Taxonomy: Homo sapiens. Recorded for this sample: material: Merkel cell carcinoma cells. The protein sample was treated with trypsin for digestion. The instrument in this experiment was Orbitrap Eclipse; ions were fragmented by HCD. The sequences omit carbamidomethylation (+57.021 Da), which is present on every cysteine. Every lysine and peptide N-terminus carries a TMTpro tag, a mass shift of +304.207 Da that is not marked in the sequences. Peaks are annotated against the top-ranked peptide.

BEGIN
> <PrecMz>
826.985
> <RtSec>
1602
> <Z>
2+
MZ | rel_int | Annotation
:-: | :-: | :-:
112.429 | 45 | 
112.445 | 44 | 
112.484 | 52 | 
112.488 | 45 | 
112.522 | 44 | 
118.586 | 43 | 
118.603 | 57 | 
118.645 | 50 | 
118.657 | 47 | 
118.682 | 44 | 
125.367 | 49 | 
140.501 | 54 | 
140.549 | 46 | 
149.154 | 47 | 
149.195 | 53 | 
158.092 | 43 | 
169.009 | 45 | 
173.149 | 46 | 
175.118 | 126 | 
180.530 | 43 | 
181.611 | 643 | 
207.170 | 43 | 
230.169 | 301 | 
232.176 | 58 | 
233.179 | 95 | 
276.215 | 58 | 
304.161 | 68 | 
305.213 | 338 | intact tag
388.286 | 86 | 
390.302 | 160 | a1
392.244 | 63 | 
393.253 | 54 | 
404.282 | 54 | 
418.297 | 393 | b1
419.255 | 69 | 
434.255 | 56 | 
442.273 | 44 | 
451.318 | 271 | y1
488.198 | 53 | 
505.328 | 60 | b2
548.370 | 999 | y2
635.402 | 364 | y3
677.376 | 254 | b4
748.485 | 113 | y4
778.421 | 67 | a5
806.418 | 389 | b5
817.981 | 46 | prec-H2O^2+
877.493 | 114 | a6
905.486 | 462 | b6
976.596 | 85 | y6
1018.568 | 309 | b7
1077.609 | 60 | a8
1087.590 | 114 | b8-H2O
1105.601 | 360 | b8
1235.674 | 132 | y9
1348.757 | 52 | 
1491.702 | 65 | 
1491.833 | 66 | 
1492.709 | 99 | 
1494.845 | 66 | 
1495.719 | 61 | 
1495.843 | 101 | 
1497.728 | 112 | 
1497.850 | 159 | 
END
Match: LSGDEVLSPK - 99%
PTMs: only the fixed ones
Calculated monoisotopic mass: 1651.9642 Da
Matched intensity: 59%
Bond coverage: 8 of 9
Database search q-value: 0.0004
From protein: Myelin transcription factor 1 (MYT1, Q01538)
Residues: 982-991
Observed mass: 1651.955 Da
Order not fixed by the main ion series: G3-D4